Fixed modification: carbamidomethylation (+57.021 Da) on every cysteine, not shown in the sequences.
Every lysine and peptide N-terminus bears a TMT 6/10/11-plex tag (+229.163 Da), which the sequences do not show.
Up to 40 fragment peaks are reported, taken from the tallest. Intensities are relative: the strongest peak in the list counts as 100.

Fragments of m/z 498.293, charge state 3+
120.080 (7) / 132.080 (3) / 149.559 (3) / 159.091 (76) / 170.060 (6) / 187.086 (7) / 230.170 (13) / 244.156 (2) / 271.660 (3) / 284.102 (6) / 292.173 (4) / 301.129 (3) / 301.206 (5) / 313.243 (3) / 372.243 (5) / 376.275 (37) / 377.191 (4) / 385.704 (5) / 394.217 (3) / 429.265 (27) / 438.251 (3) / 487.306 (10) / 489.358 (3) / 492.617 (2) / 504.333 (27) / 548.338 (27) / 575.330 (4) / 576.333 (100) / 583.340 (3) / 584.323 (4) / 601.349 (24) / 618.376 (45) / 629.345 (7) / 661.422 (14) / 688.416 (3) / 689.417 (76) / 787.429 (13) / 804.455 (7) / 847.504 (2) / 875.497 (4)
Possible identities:
- AAGFLWNQK (0.99)
PTMs: only the fixed ones
Calculated monoisotopic mass: 1491.8604 Da
Backbone bonds with an ion: 8 of 8
Peak assignments:
m/z 576.333: b4
m/z 689.417: b5
m/z 159.091: immonium W
m/z 618.376: y3
m/z 376.275: y1
m/z 548.338: a4
m/z 429.265: b3
m/z 504.333: y2
m/z 601.349: y3-NH3
m/z 661.422: a5
m/z 230.170: tag ion
m/z 787.429: y4-NH3
m/z 487.306: y2-NH3
m/z 804.455: y4
m/z 120.080: immonium F
m/z 372.243: b2
m/z 301.206: b1
m/z 875.497: b6
m/z 394.217: y4-NH3++
m/z 301.129: internal WN
m/z 492.617: precursor-NH3+++
m/z 847.504: a6
m/z 244.156: y2-NH3++

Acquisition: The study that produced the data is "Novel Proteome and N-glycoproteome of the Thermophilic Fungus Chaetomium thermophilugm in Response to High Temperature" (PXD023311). The sample under study is from Thermochaetoides thermophila. The sample: strain: CGMCC 3.17990; material: mycelium; medium: CCM medium; time: 3 days growth; temperature: 30, 50 and 55 °C mixed in one TMT set; fraction: 12. Protein digestion was performed with trypsin. How were the spectra acquired? On Q Exactive Plus, using HCD.